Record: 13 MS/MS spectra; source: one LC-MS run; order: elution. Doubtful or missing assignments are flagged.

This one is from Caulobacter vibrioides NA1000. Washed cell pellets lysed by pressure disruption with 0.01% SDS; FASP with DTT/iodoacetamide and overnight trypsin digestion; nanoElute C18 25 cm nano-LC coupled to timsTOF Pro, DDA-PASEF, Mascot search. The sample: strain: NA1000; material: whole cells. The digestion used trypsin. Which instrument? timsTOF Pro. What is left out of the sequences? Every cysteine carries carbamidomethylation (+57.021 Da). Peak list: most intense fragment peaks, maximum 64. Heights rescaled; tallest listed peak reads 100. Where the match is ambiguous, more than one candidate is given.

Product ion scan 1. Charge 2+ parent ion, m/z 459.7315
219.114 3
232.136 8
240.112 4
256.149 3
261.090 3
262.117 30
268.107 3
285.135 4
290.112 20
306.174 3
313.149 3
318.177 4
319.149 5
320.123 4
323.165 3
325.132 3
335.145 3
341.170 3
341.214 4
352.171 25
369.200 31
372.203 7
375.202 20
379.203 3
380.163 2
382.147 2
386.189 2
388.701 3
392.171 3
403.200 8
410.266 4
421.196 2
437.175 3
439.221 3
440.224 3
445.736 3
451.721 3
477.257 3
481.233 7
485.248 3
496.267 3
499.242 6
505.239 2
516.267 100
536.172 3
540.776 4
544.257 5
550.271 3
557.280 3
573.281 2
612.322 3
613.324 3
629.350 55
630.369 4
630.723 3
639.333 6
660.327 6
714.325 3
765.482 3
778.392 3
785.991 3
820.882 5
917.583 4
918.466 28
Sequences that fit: no confident match

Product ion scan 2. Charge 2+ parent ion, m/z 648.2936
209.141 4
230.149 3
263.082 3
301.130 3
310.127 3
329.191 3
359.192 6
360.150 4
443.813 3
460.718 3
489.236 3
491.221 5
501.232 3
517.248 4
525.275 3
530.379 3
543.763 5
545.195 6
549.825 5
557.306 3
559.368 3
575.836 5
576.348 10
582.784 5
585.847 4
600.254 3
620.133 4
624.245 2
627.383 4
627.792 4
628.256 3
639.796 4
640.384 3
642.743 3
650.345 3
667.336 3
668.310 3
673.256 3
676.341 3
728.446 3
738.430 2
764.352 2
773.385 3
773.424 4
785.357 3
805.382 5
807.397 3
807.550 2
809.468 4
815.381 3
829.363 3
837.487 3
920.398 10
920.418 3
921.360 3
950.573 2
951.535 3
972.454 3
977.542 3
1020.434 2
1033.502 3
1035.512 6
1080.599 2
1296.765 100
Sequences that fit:
1) MMLDHYQ(deam)QTK | unlikely
2) MMLDHYQQ(deam)TK | unlikely
The fragments leave the site open.
Ions assigned for the leading candidate:
209.141 4 n/a
230.149 3 y(2)-H2O
263.082 3 n/a
301.130 3 n/a
310.127 3 n/a
329.191 3 n/a
359.192 6 y(3)-NH3
360.150 4 n/a
443.813 3 n/a
460.718 3 y(7)^2
489.236 3 n/a
491.221 5 n/a
501.232 3 n/a
517.248 4 y(8)^2
525.275 3 n/a
530.379 3 n/a
543.763 5 n/a
545.195 6 n/a
549.825 5 n/a
557.306 3 n/a
559.368 3 n/a
575.836 5 n/a
576.348 10 n/a
582.784 5 n/a
585.847 4 n/a
600.254 3 n/a
620.133 4 n/a
624.245 2 n/a
627.383 4 n/a
627.792 4 n/a
628.256 3 b(5)
639.796 4 n/a
640.384 3 n/a
642.743 3 n/a
650.345 3 n/a
667.336 3 n/a
668.310 3 n/a
673.256 3 n/a
676.341 3 n/a
728.446 3 n/a
738.430 2 n/a
764.352 2 n/a
773.385 3 n/a
773.424 4 n/a
785.357 3 n/a
805.382 5 y(6)
807.397 3 n/a
807.550 2 n/a
809.468 4 n/a
815.381 3 n/a
829.363 3 n/a
837.487 3 n/a
920.398 10 n/a
920.418 3 y(7)
921.360 3 n/a
950.573 2 n/a
951.535 3 n/a
972.454 3 n/a
977.542 3 n/a
1020.434 2 n/a
1033.502 3 y(8)
1035.512 6 n/a
1080.599 2 n/a
1296.765 100 n/a

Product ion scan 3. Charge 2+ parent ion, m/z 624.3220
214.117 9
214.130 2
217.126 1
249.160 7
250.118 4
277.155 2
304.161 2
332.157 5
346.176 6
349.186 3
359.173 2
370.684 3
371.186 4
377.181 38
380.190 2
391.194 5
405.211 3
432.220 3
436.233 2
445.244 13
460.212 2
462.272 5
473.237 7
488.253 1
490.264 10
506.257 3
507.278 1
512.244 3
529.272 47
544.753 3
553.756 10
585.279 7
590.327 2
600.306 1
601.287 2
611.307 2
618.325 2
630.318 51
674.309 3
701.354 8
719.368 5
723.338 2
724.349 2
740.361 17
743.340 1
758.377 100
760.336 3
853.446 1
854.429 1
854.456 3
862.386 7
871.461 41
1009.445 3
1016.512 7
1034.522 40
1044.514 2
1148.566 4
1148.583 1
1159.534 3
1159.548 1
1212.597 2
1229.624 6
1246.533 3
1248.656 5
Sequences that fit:
1) VNYIQTPQER | confident
Ions assigned:
214.117 9 b(2)
214.130 2 n/a
217.126 1 n/a
249.160 7 int(YI-CO)
250.118 4 n/a
277.155 2 int(YI)
304.161 2 y(2)
332.157 5 n/a
346.176 6 n/a
349.186 3 a(3)
359.173 2 b(3)-H2O
370.684 3 y(6)-H2O^2
371.186 4 n/a
377.181 38 b(3)
380.190 2 n/a
391.194 5 int(NYI)
405.211 3 int(YIQ)
432.220 3 y(3)
436.233 2 y(7)^2
445.244 13 n/a
460.212 2 n/a
462.272 5 a(4)
473.237 7 b(4)-NH3
488.253 1 n/a
490.264 10 b(4)
506.257 3 int(YIQT)
507.278 1 n/a
512.244 3 y(4)-NH3
529.272 47 y(4)
544.753 3 n/a
553.756 10 n/a
585.279 7 n/a
590.327 2 a(5)
600.306 1 b(5)-H2O
601.287 2 n/a
611.307 2 n/a
618.325 2 b(5)
630.318 51 y(5)
674.309 3 n/a
701.354 8 b(6)-H2O
719.368 5 b(6)
723.338 2 n/a
724.349 2 n/a
740.361 17 y(6)-H2O
743.340 1 n/a
758.377 100 y(6)
760.336 3 n/a
853.446 1 y(7)-H2O
854.429 1 y(7)-NH3
854.456 3 n/a
862.386 7 n/a
871.461 41 y(7)
1009.445 3 n/a
1016.512 7 y(8)-H2O
1034.522 40 y(8)
1044.514 2 n/a
1148.566 4 y(9)
1148.583 1 n/a
1159.534 3 n/a
1159.548 1 n/a
1212.597 2 n/a
1229.624 6 n/a
1246.533 3 n/a
1248.656 5 n/a

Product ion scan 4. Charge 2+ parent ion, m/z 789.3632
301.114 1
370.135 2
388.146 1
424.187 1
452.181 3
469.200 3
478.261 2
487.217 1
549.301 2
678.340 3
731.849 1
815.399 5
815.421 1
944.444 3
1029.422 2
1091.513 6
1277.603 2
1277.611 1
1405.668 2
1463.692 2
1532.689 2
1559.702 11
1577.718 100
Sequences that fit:
1) N(deam)GQSVFEHEATTTR | confident
Ions assigned:
301.114 1 b(3)
370.135 2 b(4)-H2O
388.146 1 b(4)
424.187 1 n/a
452.181 3 n/a
469.200 3 b(5)-H2O
478.261 2 y(4)
487.217 1 b(5)
549.301 2 y(5)
678.340 3 y(6)
731.849 1 y(13)^2
815.399 5 y(7)
815.421 1 n/a
944.444 3 y(8)
1029.422 2 b(9)
1091.513 6 y(9)
1277.603 2 n/a
1277.611 1 y(11)
1405.668 2 y(12)
1463.692 2 n/a
1532.689 2 n/a
1559.702 11 n/a
1577.718 100 prec

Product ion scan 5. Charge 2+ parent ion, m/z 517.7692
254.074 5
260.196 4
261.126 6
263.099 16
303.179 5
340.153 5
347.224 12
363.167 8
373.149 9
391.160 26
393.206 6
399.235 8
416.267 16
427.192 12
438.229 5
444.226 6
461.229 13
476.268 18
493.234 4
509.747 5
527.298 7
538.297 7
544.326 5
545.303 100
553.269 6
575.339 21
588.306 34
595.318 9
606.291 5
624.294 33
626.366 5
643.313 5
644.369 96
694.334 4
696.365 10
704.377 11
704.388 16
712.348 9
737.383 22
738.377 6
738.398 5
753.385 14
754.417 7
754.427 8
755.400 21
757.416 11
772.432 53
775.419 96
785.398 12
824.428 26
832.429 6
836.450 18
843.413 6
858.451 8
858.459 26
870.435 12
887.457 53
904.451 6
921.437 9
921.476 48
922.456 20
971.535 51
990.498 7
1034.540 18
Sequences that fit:
1) FDQVQ(deam)LQR | confident
Ions assigned:
254.074 5 n/a
260.196 4 n/a
261.126 6 n/a
263.099 16 b(2)
303.179 5 y(2)
340.153 5 n/a
347.224 12 n/a
363.167 8 a(3)
373.149 9 b(3)-H2O
391.160 26 b(3)
393.206 6 n/a
399.235 8 y(3)-NH3
416.267 16 y(3)
427.192 12 n/a
438.229 5 n/a
444.226 6 y(7)^2
461.229 13 n/a
476.268 18 n/a
493.234 4 n/a
509.747 5 n/a
527.298 7 n/a
538.297 7 n/a
544.326 5 n/a
545.303 100 y(4)
553.269 6 n/a
575.339 21 n/a
588.306 34 n/a
595.318 9 n/a
606.291 5 n/a
624.294 33 n/a
626.366 5 n/a
643.313 5 n/a
644.369 96 y(5)
694.334 4 n/a
696.365 10 n/a
704.377 11 n/a
704.388 16 n/a
712.348 9 n/a
737.383 22 n/a
738.377 6 n/a
738.398 5 n/a
753.385 14 n/a
754.417 7 n/a
754.427 8 n/a
755.400 21 y(6)-NH3
757.416 11 n/a
772.432 53 y(6)
775.419 96 n/a
785.398 12 n/a
824.428 26 n/a
832.429 6 n/a
836.450 18 n/a
843.413 6 n/a
858.451 8 n/a
858.459 26 n/a
870.435 12 y(7)-NH3
887.457 53 y(7)
904.451 6 n/a
921.437 9 n/a
921.476 48 n/a
922.456 20 n/a
971.535 51 n/a
990.498 7 n/a
1034.540 18 n/a

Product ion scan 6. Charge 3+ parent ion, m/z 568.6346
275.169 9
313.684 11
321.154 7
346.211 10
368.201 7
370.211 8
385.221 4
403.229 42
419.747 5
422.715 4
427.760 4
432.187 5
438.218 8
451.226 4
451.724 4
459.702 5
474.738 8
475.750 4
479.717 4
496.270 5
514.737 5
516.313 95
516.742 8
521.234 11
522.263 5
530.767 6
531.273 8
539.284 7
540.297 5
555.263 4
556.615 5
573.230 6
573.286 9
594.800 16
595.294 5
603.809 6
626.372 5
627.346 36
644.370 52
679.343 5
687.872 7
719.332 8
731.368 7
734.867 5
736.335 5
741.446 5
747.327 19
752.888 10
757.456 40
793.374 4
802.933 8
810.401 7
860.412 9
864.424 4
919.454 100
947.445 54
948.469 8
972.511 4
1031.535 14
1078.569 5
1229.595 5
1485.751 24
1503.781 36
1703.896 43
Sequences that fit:
1) TVEKDGYT(-h2o)ALQLGAGAK | probable
Ions assigned:
275.169 9 y(3)
313.684 11 n/a
321.154 7 n/a
346.211 10 y(4)
368.201 7 n/a
370.211 8 int(QLGA)
385.221 4 n/a
403.229 42 y(5)
419.747 5 n/a
422.715 4 n/a
427.760 4 n/a
432.187 5 n/a
438.218 8 n/a
451.226 4 n/a
451.724 4 n/a
459.702 5 n/a
474.738 8 n/a
475.750 4 n/a
479.717 4 n/a
496.270 5 n/a
514.737 5 n/a
516.313 95 y(6)
516.742 8 n/a
521.234 11 n/a
522.263 5 b(10)-NH3^2
530.767 6 b(10)^2
531.273 8 b(10)^2 M+1
539.284 7 n/a
540.297 5 n/a
555.263 4 n/a
556.615 5 n/a
573.230 6 n/a
573.286 9 b(5)
594.800 16 b(11)^2
595.294 5 n/a
603.809 6 n/a
626.372 5 n/a
627.346 36 y(7)-NH3
644.370 52 y(7)
679.343 5 n/a
687.872 7 y(14)^2
719.332 8 n/a
731.368 7 n/a
734.867 5 b(15)-H2O^2
736.335 5 n/a
741.446 5 n/a
747.327 19 n/a
752.888 10 n/a
757.456 40 y(8)
793.374 4 b(7)
802.933 8 n/a
810.401 7 n/a
860.412 9 n/a
864.424 4 n/a
919.454 100 a(9)
947.445 54 b(9)
948.469 8 n/a
972.511 4 n/a
1031.535 14 n/a
1078.569 5 n/a
1229.595 5 n/a
1485.751 24 y(15)-H2O
1503.781 36 y(15)
1703.896 43 prec

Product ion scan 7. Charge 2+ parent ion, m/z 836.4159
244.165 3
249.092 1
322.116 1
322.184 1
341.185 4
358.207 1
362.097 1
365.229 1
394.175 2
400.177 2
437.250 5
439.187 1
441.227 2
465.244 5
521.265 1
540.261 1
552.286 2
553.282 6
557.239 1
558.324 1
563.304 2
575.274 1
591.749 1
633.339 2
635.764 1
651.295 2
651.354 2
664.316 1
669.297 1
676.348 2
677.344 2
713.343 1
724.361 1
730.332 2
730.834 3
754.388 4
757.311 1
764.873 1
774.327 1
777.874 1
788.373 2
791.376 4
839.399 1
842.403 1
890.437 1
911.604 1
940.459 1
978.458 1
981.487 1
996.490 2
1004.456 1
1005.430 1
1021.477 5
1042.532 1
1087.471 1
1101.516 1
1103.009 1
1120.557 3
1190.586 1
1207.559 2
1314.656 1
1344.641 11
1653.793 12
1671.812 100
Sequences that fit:
1) VIDHSVMVDNFGNPK | confident
Ions assigned:
244.165 3 y(2)
249.092 1 n/a
322.116 1 n/a
322.184 1 n/a
341.185 4 y(3)-NH3
358.207 1 y(3)
362.097 1 n/a
365.229 1 n/a
394.175 2 n/a
400.177 2 n/a
437.250 5 a(4)
439.187 1 n/a
441.227 2 b(8)^2
465.244 5 b(4)
521.265 1 n/a
540.261 1 n/a
552.286 2 b(5)
553.282 6 n/a
557.239 1 n/a
558.324 1 n/a
563.304 2 n/a
575.274 1 n/a
591.749 1 n/a
633.339 2 b(6)-H2O
635.764 1 n/a
651.295 2 n/a
651.354 2 b(6)
664.316 1 y(12)-NH3^2
669.297 1 n/a
676.348 2 y(6)
677.344 2 n/a
713.343 1 n/a
724.361 1 n/a
730.332 2 y(13)^2
730.834 3 y(13)^2 M+1
754.388 4 n/a
757.311 1 n/a
764.873 1 n/a
774.327 1 y(7)-NH3
777.874 1 y(14)-H2O^2
788.373 2 n/a
791.376 4 y(7)
839.399 1 n/a
842.403 1 n/a
890.437 1 y(8)
911.604 1 n/a
940.459 1 n/a
978.458 1 b(9)-H2O
981.487 1 n/a
996.490 2 b(9)
1004.456 1 y(9)-NH3
1005.430 1 n/a
1021.477 5 y(9)
1042.532 1 n/a
1087.471 1 n/a
1101.516 1 n/a
1103.009 1 n/a
1120.557 3 y(10)
1190.586 1 n/a
1207.559 2 y(11)
1314.656 1 n/a
1344.641 11 y(12)
1653.793 12 n/a
1671.812 100 prec

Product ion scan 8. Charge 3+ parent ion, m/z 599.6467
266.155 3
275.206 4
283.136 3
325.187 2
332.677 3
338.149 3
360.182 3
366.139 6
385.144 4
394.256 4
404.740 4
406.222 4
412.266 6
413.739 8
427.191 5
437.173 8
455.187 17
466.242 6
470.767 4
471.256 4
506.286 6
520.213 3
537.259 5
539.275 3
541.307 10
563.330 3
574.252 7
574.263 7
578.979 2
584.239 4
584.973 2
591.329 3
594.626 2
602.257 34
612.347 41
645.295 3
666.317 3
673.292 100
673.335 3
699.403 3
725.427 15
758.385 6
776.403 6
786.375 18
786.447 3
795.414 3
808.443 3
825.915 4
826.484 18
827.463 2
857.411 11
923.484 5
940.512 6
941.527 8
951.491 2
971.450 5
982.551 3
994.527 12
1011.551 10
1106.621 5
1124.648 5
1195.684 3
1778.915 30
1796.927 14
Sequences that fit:
1) QADS(-h2o)AFALANTIAEHKK | possible
2) QAD(-h2o)SAFALANTIAEHKK | unlikely
The fragments leave the site open.
Ions assigned for the leading candidate:
266.155 3 n/a
275.206 4 y(2)
283.136 3 n/a
325.187 2 n/a
332.677 3 n/a
338.149 3 n/a
360.182 3 n/a
366.139 6 b(4)-H2O
385.144 4 n/a
394.256 4 y(3)-H2O
404.740 4 y(7)-H2O^2
406.222 4 n/a
412.266 6 y(3)
413.739 8 y(7)^2
427.191 5 a(5)
437.173 8 b(5)-H2O
455.187 17 b(5)
466.242 6 int(AEHK)
470.767 4 y(8)^2
471.256 4 n/a
506.286 6 y(9)^2
520.213 3 n/a
537.259 5 n/a
539.275 3 n/a
541.307 10 y(4)
563.330 3 n/a
574.252 7 n/a
574.263 7 a(6)
578.979 2 n/a
584.239 4 b(6)-H2O
584.973 2 n/a
591.329 3 n/a
594.626 2 n/a
602.257 34 b(6)
612.347 41 y(5)
645.295 3 a(7)
666.317 3 n/a
673.292 100 b(7)
673.335 3 n/a
699.403 3 n/a
725.427 15 y(6)
758.385 6 a(8)
776.403 6 n/a
786.375 18 b(8)
786.447 3 n/a
795.414 3 n/a
808.443 3 n/a
825.915 4 b(16)^2
826.484 18 y(7)
827.463 2 n/a
857.411 11 b(9)
923.484 5 y(8)-NH3
940.512 6 y(8)
941.527 8 n/a
951.491 2 n/a
971.450 5 b(10)
982.551 3 n/a
994.527 12 y(9)-NH3
1011.551 10 y(9)
1106.621 5 y(10)-H2O
1124.648 5 y(10)
1195.684 3 y(11)
1778.915 30 n/a
1796.927 14 prec

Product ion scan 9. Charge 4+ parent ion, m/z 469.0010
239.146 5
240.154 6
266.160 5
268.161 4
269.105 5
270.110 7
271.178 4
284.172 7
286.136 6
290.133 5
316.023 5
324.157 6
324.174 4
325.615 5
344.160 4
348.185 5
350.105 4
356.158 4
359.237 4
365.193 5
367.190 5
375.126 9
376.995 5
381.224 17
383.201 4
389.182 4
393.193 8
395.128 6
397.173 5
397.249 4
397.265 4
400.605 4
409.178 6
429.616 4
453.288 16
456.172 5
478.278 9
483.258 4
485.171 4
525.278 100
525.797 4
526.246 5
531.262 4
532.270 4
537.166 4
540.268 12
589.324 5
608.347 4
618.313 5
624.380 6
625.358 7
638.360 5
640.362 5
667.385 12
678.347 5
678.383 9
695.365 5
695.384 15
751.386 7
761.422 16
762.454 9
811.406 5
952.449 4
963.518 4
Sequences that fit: unidentified

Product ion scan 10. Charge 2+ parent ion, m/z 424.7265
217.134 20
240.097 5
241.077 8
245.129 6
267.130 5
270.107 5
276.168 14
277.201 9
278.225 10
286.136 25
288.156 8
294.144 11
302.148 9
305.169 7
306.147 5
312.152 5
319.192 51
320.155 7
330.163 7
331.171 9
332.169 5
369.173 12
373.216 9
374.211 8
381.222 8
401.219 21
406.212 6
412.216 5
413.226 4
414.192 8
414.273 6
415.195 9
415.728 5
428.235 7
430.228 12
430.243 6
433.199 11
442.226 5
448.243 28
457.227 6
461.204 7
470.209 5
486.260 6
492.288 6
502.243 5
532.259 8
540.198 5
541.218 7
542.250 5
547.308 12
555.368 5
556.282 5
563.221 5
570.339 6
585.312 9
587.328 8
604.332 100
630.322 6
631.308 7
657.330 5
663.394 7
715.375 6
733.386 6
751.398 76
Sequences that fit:
1) PFGVETAK | confident
Ions assigned:
217.134 20 a(2)
240.097 5 n/a
241.077 8 n/a
245.129 6 b(2)
267.130 5 n/a
270.107 5 n/a
276.168 14 n/a
277.201 9 n/a
278.225 10 n/a
286.136 25 n/a
288.156 8 n/a
294.144 11 n/a
302.148 9 b(3)
305.169 7 n/a
306.147 5 n/a
312.152 5 int(VET-H2O)
319.192 51 y(3)
320.155 7 n/a
330.163 7 int(VET)
331.171 9 n/a
332.169 5 n/a
369.173 12 n/a
373.216 9 n/a
374.211 8 n/a
381.222 8 n/a
401.219 21 b(4)
406.212 6 n/a
412.216 5 n/a
413.226 4 n/a
414.192 8 n/a
414.273 6 n/a
415.195 9 n/a
415.728 5 prec-H2O^2
428.235 7 n/a
430.228 12 y(4)-H2O
430.243 6 n/a
433.199 11 n/a
442.226 5 n/a
448.243 28 y(4)
457.227 6 n/a
461.204 7 n/a
470.209 5 n/a
486.260 6 n/a
492.288 6 n/a
502.243 5 n/a
532.259 8 n/a
540.198 5 n/a
541.218 7 n/a
542.250 5 n/a
547.308 12 y(5)
555.368 5 n/a
556.282 5 n/a
563.221 5 n/a
570.339 6 n/a
585.312 9 n/a
587.328 8 n/a
604.332 100 y(6)
630.322 6 n/a
631.308 7 b(6)
657.330 5 n/a
663.394 7 n/a
715.375 6 n/a
733.386 6 y(7)-H2O
751.398 76 y(7)

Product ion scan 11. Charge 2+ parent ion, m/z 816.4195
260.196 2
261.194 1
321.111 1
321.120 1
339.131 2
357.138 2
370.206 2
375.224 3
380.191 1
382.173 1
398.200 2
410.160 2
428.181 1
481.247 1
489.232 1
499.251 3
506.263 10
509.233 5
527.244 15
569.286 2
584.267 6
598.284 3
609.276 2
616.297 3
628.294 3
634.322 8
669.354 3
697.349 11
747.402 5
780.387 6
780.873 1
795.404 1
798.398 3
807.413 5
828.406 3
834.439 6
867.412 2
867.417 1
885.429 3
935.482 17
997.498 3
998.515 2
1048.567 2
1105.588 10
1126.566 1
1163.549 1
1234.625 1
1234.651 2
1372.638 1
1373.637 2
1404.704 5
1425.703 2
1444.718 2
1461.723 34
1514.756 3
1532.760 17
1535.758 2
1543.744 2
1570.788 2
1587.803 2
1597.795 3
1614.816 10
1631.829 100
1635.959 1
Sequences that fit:
1) VAGT(-h2o)SEGLTSLQMDIK | possible
2) VAGTS(-h2o)EGLTSLQMDIK | possible
The fragments leave the site open.
Ions assigned for the leading candidate:
260.196 2 y(2)
261.194 1 n/a
321.111 1 n/a
321.120 1 n/a
339.131 2 n/a
357.138 2 int(GT(-h2o)SE)
370.206 2 a(5)
375.224 3 y(3)
380.191 1 b(5)-H2O
382.173 1 n/a
398.200 2 b(5)
410.160 2 n/a
428.181 1 n/a
481.247 1 n/a
489.232 1 y(4)-NH3
499.251 3 a(6)
506.263 10 y(4)
509.233 5 b(6)-H2O
527.244 15 b(6)
569.286 2 n/a
584.267 6 b(7)
598.284 3 n/a
609.276 2 n/a
616.297 3 n/a
628.294 3 n/a
634.322 8 y(5)
669.354 3 a(8)
697.349 11 b(8)
747.402 5 y(6)
780.387 6 b(9)-H2O
780.873 1 n/a
795.404 1 n/a
798.398 3 b(9)
807.413 5 prec-H2O^2
828.406 3 n/a
834.439 6 y(7)
867.412 2 n/a
867.417 1 b(10)-H2O
885.429 3 b(10)
935.482 17 y(8)
997.498 3 n/a
998.515 2 b(11)
1048.567 2 y(9)
1105.588 10 y(10)
1126.566 1 b(12)
1163.549 1 n/a
1234.625 1 y(11)
1234.651 2 n/a
1372.638 1 b(14)
1373.637 2 b(14) M+1
1404.704 5 y(13)
1425.703 2 n/a
1444.718 2 n/a
1461.723 34 y(14)
1514.756 3 y(15)-H2O
1532.760 17 y(15)
1535.758 2 n/a
1543.744 2 n/a
1570.788 2 n/a
1587.803 2 n/a
1597.795 3 n/a
1614.816 10 n/a
1631.829 100 prec
1635.959 1 n/a

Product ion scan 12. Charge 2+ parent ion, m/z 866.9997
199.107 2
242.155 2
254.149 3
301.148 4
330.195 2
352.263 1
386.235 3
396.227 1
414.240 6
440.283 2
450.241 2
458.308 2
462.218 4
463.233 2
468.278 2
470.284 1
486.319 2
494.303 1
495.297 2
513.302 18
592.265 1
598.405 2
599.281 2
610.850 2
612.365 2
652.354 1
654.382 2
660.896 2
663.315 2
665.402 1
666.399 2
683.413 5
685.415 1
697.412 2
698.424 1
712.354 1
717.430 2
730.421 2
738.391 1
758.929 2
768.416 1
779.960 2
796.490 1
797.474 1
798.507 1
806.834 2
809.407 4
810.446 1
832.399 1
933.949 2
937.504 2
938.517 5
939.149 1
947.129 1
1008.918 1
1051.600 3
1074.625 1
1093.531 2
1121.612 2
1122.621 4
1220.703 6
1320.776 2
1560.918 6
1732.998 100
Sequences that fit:
1) TAQLVVALKPLHDEAK | confident
Ions assigned:
199.107 2 n/a
242.155 2 n/a
254.149 3 n/a
301.148 4 b(3)
330.195 2 n/a
352.263 1 n/a
386.235 3 a(4)
396.227 1 b(4)-H2O
414.240 6 b(4)
440.283 2 int(QLVV)
450.241 2 n/a
458.308 2 n/a
462.218 4 y(4)
463.233 2 n/a
468.278 2 n/a
470.284 1 n/a
486.319 2 n/a
494.303 1 n/a
495.297 2 b(5)-H2O
513.302 18 b(5)
592.265 1 n/a
598.405 2 n/a
599.281 2 y(5)
610.850 2 y(11)^2
612.365 2 b(6)
652.354 1 n/a
654.382 2 n/a
660.896 2 n/a
663.315 2 n/a
665.402 1 b(7)-H2O
666.399 2 n/a
683.413 5 b(7)
685.415 1 n/a
697.412 2 n/a
698.424 1 n/a
712.354 1 y(6)
717.430 2 n/a
730.421 2 n/a
738.391 1 n/a
758.929 2 n/a
768.416 1 n/a
779.960 2 n/a
796.490 1 b(8)
797.474 1 n/a
798.507 1 n/a
806.834 2 n/a
809.407 4 y(7)
810.446 1 n/a
832.399 1 n/a
933.949 2 n/a
937.504 2 y(8)
938.517 5 n/a
939.149 1 n/a
947.129 1 n/a
1008.918 1 n/a
1051.600 3 n/a
1074.625 1 n/a
1093.531 2 n/a
1121.612 2 y(10)
1122.621 4 n/a
1220.703 6 y(11)
1320.776 2 n/a
1560.918 6 y(14)
1732.998 100 prec

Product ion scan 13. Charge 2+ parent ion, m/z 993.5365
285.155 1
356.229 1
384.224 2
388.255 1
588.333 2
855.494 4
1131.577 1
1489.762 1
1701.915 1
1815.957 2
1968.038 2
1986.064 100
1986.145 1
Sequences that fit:
1) GLNVLN(-nh3)GELTHPAVAEALGK | unlikely
Ions assigned:
285.155 1 b(3)
356.229 1 a(4)
384.224 2 b(4)
388.255 1 y(4)
588.333 2 y(6)
855.494 4 y(9)
1131.577 1 b(11)
1489.762 1 y(15)
1701.915 1 y(17)
1815.957 2 y(18)
1968.038 2 n/a
1986.064 100 prec
1986.145 1 n/a